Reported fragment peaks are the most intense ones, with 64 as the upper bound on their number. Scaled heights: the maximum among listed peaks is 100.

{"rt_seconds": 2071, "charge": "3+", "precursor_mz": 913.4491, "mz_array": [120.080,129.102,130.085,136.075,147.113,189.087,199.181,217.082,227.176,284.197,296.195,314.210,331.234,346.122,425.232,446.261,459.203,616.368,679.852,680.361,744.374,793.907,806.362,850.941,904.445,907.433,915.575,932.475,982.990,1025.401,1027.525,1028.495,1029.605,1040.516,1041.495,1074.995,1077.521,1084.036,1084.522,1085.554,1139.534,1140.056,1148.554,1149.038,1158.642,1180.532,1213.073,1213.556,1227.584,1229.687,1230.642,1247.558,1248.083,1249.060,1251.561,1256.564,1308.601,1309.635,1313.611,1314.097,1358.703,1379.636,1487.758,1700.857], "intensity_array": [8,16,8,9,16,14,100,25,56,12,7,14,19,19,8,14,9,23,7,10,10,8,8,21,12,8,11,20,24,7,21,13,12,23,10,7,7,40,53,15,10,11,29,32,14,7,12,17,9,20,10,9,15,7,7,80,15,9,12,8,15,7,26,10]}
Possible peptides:
* ILSEESDTYNVEEAEDGLKGIDAIK (very high)
Modifications: none
Molecular formula: C117H188N28O47
Calculated mass: 2737.3182 Da
Cleavages seen: 18 of 24
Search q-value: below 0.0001
Protein's organism: Cellulophaga lytica
Measured neutral mass: 2737.325 Da
Interpreted peaks:
y1-H2O	129.10
y1-NH3	130.09
immonium Y	136.08
y1	147.11
int(SE-CO)	189.09
a2	199.18
int(SE)	217.08
b2	227.18
b3-H2O	296.20
b3	314.21
y3	331.23
int(SEE)	346.12
b4-H2O	425.23
y4	446.26
y6	616.37
y13^2	679.85
y14^2	744.37
y15^2	793.91
y16^2	850.94
p-H2O^3	907.43
y17^2	932.48
y18^2	982.99
y10	1029.61
y19^2	1040.52
y20^2	1084.04
y21-H2O^2	1139.53
y21^2	1148.55
y11	1158.64
y22^2	1213.07
y12	1229.69
y23-H2O^2	1247.56
y23-NH3^2	1248.08
b11	1251.56
y23^2	1256.56
y13	1358.70
y14	1487.76
y16	1700.86

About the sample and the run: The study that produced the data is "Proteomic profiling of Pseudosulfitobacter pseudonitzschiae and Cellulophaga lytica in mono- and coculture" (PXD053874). Species listed for the study: Cellulophaga lytica and Pseudosulfitobacter pseudonitzschiae. Cells harvested from RMAR agar plates, lysed in SDS/DTT buffer by sonication, digested using protein aggregation capture on microparticles; nano-LC (nLC1000) Orbitrap Exploris 480 data-dependent MS/MS, label-free quantification with MaxQuant. Experimental condition: material: cells from agar colonies; medium: RMAR agar (1.2% agar). Proteins were subjected to digestion with trypsin. Instrument = Orbitrap Exploris 480; fragmentation = HCD.